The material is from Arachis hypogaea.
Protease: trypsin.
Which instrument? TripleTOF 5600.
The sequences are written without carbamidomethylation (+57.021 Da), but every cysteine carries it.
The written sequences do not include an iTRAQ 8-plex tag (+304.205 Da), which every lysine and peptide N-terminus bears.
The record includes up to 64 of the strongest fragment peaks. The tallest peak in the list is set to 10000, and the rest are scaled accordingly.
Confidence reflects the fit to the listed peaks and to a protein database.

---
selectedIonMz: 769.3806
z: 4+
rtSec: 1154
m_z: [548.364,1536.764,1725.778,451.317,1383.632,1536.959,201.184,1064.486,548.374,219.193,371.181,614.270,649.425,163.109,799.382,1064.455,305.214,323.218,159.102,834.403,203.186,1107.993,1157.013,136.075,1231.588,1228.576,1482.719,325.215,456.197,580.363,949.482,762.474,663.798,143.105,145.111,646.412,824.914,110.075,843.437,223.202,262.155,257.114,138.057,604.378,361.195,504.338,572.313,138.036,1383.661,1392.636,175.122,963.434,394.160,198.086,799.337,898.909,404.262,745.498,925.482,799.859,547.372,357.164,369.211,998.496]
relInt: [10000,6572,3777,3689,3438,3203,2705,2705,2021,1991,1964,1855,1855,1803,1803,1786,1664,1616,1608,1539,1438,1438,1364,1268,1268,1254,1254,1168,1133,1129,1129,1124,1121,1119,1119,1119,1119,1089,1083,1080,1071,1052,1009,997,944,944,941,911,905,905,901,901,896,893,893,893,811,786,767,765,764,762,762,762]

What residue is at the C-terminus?
K, lysine.

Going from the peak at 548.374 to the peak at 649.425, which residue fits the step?
Gap 101.051: threonine (T), residue mass 101.048.

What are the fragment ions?
y(1) +K = 451.317, y(2) +P = 548.374, y(3) +T = 649.425, y(3)^2+ = 325.215, b(6) = 1064.486, b(7)^2+ +Y = 614.270, b(8)^2+ +V = 663.798, b(9) +G = 1383.632, b(10) +V = 1482.719, b(11)^2+ +D = 799.382, b(13) +AG = 1725.778, b(14)^2+ +A = 898.909, b(20)^2+ = 1157.013, imm(Y) = 136.075, whole tag = 305.214

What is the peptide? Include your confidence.
REEDDDYVGVDAGAGASSDVLTPK
Confidence: almost certain, 99%

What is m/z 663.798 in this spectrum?
For m/z 663.798, the assignment is b(8)^2+: the first 8 residues (REEDDDYV), charge 2+.

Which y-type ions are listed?
y1, y2 and y3.

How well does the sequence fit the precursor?
Expected m/z 769.3898; deviation -12.0 ppm.